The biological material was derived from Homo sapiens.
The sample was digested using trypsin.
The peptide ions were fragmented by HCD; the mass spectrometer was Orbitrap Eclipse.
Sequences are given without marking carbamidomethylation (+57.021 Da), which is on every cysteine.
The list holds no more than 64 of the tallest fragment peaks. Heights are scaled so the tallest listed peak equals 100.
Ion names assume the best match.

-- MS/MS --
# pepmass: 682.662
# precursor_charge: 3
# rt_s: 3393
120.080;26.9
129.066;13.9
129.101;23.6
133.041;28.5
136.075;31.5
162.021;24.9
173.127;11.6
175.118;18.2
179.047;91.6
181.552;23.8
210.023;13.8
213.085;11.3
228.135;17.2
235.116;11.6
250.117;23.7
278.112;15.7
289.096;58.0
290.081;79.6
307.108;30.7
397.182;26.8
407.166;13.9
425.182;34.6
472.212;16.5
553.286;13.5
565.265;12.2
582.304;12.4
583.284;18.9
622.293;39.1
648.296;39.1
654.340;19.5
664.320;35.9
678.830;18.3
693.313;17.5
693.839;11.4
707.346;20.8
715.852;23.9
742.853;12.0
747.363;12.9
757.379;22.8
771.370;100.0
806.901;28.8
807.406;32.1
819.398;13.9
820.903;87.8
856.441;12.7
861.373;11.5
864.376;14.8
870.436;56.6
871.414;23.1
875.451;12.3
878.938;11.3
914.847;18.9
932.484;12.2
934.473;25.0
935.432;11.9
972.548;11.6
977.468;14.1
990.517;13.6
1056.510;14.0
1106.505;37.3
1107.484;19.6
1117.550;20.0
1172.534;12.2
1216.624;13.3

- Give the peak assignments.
  179.05 is y1 +C, 307.11 is y2 +Q, 425.18 is b4, 864.38 is b8, 977.47 is b9 +I, 1106.51 is b10 +E, 622.29 is b11^2 +H, 678.83 is b12^2 +L, 707.35 is b13^2 +G, 771.37 is b14^2 +Q, 820.90 is b15^2 +V, 870.44 is b16^2 +V, 934.47 is b17^2 +Q, 289.10 is y2-H2O, 290.08 is y2-NH3, 583.28 is y10-NH3^2, 871.41 is y15-NH3^2, 407.17 is b4-H2O, 397.18 is a4, 228.14 is internal NI, 133.04 is C(cam) immonium

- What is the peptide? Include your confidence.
  - AESHPEVNIEHLGQVVQC | 99%

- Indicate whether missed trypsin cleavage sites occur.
  Missed cleavages: none.

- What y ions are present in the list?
  y1 and y2.

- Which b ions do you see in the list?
  b4, b8, b9, b10, b11, b12, b13, b14, b15, b16 and b17.

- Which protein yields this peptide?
  Mucin-5AC (MUC5AC, P98088), residues 4678 to 4695.